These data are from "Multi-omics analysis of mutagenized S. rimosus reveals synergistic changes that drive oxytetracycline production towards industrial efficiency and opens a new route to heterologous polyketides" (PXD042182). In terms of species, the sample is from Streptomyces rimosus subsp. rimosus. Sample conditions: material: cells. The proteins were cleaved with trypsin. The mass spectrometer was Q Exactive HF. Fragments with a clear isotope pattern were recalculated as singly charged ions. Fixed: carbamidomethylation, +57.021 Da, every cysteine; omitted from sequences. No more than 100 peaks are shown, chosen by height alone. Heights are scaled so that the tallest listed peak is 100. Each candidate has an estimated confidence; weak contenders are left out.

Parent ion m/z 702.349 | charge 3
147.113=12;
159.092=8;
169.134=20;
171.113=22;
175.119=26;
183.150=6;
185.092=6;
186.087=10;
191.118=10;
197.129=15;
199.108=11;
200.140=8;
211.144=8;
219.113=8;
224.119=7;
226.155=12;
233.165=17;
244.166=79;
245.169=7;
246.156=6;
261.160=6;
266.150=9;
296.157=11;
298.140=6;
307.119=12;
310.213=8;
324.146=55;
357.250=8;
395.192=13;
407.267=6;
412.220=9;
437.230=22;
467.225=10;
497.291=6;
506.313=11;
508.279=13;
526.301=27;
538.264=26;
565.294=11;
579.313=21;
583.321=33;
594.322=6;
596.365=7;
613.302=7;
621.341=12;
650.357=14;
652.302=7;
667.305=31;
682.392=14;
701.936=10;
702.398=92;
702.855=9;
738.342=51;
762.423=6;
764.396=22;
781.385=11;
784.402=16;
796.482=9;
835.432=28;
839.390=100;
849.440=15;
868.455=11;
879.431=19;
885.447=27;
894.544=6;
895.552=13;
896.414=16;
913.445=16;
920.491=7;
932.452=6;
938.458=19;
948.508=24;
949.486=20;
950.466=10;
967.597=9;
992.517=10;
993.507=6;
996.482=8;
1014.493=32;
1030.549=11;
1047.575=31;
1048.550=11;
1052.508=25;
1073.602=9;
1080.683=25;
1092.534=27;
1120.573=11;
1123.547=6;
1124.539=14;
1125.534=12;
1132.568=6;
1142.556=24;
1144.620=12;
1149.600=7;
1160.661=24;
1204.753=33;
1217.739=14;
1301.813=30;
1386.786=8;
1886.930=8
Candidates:
1. FAPPAELAANANVTAEAYER	99%
Molecular formula: C93H141N25O31 | Calculated mass: 2104.0225 Da | Bond coverage: 12 of 19 | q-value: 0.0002
Annotated peaks:
y1 175.119
a2 191.118
b2 219.113
APP internal 266.150
PAE internal 298.140
PPAE internal 395.192
y3 467.225
PPAEL internal 508.279
y4 538.264
PPAELA internal 579.313
b6 613.302
y5 667.305
y6 738.342
y7 839.390
b9 868.455
y8 938.458
y9 1052.508
y10 1123.547
y18 1886.930